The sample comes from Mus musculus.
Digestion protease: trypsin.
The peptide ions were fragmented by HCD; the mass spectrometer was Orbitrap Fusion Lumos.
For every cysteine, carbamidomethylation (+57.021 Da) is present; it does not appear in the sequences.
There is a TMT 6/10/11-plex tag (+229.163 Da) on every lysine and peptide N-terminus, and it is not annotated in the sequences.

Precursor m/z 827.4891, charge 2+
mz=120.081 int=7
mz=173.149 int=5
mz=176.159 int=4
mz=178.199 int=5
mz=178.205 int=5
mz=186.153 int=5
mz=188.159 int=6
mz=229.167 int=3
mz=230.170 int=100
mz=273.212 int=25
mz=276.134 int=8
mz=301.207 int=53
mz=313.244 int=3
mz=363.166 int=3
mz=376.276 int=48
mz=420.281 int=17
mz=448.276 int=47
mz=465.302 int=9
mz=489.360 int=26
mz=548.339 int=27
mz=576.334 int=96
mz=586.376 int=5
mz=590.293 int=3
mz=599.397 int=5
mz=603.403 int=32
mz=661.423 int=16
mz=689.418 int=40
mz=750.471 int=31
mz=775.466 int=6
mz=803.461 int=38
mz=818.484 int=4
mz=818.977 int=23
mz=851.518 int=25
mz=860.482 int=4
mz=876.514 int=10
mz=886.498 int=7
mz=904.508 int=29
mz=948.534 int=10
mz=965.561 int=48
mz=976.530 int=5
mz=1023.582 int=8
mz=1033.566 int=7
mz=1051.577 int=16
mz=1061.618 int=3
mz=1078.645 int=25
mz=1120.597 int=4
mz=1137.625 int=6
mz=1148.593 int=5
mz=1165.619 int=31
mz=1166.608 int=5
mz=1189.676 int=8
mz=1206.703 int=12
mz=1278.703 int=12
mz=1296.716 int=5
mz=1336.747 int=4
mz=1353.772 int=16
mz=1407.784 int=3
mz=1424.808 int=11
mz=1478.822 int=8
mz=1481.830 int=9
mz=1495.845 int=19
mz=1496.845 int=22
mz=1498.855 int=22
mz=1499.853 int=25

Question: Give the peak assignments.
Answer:
376.276 y1 +K
489.360 y2 +L
603.403 y3 +N
750.471 y4 +F
851.518 y5 +T
965.561 y6 +N
1078.645 y7 +I
1206.703 y8 +Q
1353.772 y9 +F
301.207 b1 +A
448.276 b2 +F
576.334 b3 +Q
689.418 b4 +I
803.461 b5 +N
904.508 b6 +T
1051.577 b7 +F
1165.619 b8 +N
1278.703 b9 +L
586.376 y3-NH3
948.534 y6-NH3
1061.618 y7-NH3
1189.676 y8-NH3
1336.747 y9-NH3
886.498 b6-H2O
1033.566 b7-H2O
1148.593 b8-NH3
273.212 a1
420.281 a2
548.339 a3
661.423 a4
775.466 a5
876.514 a6
1023.582 a7
1137.625 a8
818.484 p-H2O++
818.977 p-NH3++
276.134 FQ internal
363.166 NTF internal
120.081 immonium F
230.170 tag ion

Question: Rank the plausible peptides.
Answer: AFQINTFNLK [99%]

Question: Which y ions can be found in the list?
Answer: y1, y2, y3, y4, y5, y6, y7, y8 and y9.

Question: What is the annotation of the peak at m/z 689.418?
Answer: m/z 689.418 is identified as b4, representing the first 4 residues (AFQI), charge 1+.

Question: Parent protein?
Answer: Lysosome-associated membrane glycoprotein 2 (Lamp2, P17047), residues 347 to 356.

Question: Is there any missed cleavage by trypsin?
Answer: None were missed.